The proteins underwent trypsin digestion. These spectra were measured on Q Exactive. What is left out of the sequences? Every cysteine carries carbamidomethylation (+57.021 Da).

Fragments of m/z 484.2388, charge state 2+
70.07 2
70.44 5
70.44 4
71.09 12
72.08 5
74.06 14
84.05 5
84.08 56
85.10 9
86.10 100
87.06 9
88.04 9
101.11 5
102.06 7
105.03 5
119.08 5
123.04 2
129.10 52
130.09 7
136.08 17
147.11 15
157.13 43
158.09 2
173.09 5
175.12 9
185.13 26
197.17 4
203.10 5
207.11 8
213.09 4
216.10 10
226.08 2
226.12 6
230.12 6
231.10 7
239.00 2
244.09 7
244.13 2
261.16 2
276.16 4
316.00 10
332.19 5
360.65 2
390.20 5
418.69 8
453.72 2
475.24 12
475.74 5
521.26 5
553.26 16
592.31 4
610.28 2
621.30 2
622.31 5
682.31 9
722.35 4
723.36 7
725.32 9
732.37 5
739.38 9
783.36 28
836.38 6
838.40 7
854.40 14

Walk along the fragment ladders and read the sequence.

Charge 2+ and m/z 484.2388 put the neutral mass of the precursor at 966.463 Da.

The y ladder begins at 19.018 (water plus a proton) and is read from the C-terminus:
y1 147.11: +128.09 = K
y2 276.16: +129.05 = E
y3 390.20: +114.04 = N
y4 553.26: +163.06 = Y
y5 682.31: +129.05 = E
y6 783.36: +101.05 = T
y7 854.40: +71.04 = A
Subtract the last y ion from the whole peptide (MH+): 113.07 = L/I

Match: LATEYNEK, calculated mass 966.466 Da. The ladders do not distinguish L from I.

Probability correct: 0.99
Fragment matches: 86.10 is imm(L/I); 84.08 is imm(K-17); 129.10 is y1-18; 157.13 is a2; 783.36 is y6; 185.13 is b2; 136.08 is imm(Y); 553.26 is y4; 147.11 is y1; 854.40 is y7; 74.06 is imm(T); 475.24 is p-18^2+; 216.10 is internal NE-28; 87.06 is imm(N); 682.31 is y5; 418.69 is y7-18^2+; 102.06 is imm(E); 244.09 is internal NE; 231.10 is internal TE; 130.09 is y1-17; 836.38 is y7-18; 101.11 is imm(K); 173.09 is internal AT; 390.20 is y3; 84.05 is imm(E-18); 203.10 is internal TE-28; 276.16 is y2; 213.09 is internal TE-18; 226.08 is internal NE-18